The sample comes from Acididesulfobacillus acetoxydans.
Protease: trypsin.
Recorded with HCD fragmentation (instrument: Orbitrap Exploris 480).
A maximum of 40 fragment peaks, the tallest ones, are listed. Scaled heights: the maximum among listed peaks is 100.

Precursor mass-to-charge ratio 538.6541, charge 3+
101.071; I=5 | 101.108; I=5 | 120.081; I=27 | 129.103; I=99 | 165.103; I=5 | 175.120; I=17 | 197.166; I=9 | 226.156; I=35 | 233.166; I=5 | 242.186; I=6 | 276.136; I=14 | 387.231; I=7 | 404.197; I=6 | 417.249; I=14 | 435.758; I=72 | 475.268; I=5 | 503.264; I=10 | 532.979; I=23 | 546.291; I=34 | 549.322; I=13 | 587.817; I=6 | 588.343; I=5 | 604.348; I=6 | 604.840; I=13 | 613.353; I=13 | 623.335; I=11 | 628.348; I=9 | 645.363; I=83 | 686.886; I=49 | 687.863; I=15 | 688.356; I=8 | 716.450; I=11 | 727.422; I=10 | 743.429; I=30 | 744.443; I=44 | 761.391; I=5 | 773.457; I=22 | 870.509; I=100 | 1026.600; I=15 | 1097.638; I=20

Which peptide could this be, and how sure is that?
KLFQAGVPKVEIER
Probability correct: 99%
Not ruled out: none

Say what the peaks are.
y1 +R	175.120
y3 +IE	417.249
y4 +E	546.291
y6 +KV	773.457
y6++	387.231
y7 +P	870.509
y7++	435.758
y9 +GV	1026.600
y10 +A	1097.638
y10++	549.322
y11++ +Q	613.353
y12++ +F	686.886
y13++ +L	743.429
b2 +KL	242.186
b7	744.443
y11-H2O++	604.348
y11-NH3++	604.840
b6-NH3	628.348
b7-NH3	727.422
a1	101.108
a7	716.450
precursor-NH3+++	532.979
int PK	226.156
int FQ	276.136
int FQAG	404.197
imm. Q	101.071
imm. F	120.081

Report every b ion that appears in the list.
b2 and b7.

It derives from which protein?
Small ribosomal subunit protein uS3 (rpsC, A0A8S0XVA3), residues 45 to 58.